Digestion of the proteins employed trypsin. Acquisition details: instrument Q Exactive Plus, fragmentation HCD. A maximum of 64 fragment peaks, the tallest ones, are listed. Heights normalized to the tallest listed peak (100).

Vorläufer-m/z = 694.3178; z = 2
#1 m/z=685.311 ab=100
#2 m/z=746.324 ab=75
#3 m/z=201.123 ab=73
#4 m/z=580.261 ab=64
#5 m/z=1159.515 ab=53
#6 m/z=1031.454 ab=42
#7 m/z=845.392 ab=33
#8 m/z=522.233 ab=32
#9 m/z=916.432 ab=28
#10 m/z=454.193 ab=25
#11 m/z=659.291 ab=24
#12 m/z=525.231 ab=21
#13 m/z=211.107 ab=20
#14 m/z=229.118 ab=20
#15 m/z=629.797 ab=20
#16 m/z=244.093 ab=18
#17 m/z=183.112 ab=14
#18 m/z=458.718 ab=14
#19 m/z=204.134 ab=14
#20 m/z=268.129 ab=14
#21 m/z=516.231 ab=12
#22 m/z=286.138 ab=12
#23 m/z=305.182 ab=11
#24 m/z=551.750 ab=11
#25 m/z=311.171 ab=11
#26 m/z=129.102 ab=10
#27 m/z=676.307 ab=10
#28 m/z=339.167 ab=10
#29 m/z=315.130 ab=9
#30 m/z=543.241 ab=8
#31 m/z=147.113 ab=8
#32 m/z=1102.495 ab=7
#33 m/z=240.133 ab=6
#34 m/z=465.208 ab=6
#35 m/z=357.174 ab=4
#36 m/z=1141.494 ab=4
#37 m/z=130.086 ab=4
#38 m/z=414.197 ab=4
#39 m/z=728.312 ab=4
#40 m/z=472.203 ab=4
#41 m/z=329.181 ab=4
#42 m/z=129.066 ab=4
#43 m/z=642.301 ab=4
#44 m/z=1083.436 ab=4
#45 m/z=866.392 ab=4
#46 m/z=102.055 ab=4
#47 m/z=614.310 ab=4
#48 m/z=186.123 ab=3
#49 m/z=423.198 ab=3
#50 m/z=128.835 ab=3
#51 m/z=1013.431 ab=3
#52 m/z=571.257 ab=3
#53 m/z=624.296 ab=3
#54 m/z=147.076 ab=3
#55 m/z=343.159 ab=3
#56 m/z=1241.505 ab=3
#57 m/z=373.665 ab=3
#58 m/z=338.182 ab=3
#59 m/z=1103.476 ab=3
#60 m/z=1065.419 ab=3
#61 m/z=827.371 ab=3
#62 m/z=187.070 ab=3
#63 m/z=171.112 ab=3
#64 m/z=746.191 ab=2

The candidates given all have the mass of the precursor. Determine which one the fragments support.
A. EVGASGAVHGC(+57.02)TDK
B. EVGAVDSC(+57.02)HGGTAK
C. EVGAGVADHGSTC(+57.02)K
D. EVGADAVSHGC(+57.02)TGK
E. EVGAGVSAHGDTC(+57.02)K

D. The b and y ion matches total 12 for A, 12 for B, 13 for C, 26 for D and 13 for E.

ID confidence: very high
Peak assignments:
147.113  y1
204.134  y2
305.182  y3
465.208  y4
522.233  y5
659.291  y6
746.324  y7
373.665  y7++
845.392  y8
423.198  y8++
916.432  y9
458.718  y9++
1031.454  y10
516.231  y10++
1102.495  y11
551.750  y11++
1159.515  y12
580.261  y12++
629.797  y13++
229.118  b2
286.138  b3
357.174  b4
472.203  b5
543.241  b6
642.301  b7
866.392  b9
129.102  y1-H2O
130.086  y1-NH3
186.123  y2-H2O
728.312  y7-H2O
414.197  y8-H2O++
1141.494  y12-H2O
571.257  y12-H2O++
211.107  b2-H2O
268.129  b3-H2O
339.167  b4-H2O
454.193  b5-H2O
525.231  b6-H2O
624.296  b7-H2O
102.055  a1
201.123  a2
329.181  a4
614.310  a7
685.311  parent-H2O++
129.066  int(GA)
171.112  int(AV)
187.070  int(AD)
244.093  int(GAD)
315.130  int(GADA)
343.159  int(VGAD)